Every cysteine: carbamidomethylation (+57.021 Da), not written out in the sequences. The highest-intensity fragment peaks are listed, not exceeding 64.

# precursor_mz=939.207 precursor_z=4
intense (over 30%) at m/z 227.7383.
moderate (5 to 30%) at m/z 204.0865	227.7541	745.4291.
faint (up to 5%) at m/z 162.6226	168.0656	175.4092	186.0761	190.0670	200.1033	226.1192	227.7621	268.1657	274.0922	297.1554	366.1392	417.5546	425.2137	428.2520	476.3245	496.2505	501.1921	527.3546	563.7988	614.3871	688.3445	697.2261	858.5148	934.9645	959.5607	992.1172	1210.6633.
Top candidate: AQPGAAPGLYQQSAEGSSGQGTATNSQSYTIMSPAVLK - very likely
Modifications: none
Calculated mass: 3752.7952 Da
Explained intensity: 17%
Bond coverage: 10 of 37
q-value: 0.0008
Measured neutral mass: 3752.799 Da
Stretches of unproven order: A1-Q2, G4-A5, P7-Q20, G21-Y29, P34-K38
Interpreted peaks: 745.4291 is y7, 614.3871 is y6, 496.2505 is b6, 200.1033 is b2, 297.1554 is b3, 527.3546 is y5, 959.5607 is y9, 934.9645 is y18++, 425.2137 is b5, 858.5148 is y8

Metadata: Enzymatic digestion was performed using trypsin. Tandem mass spectra were obtained by HCD.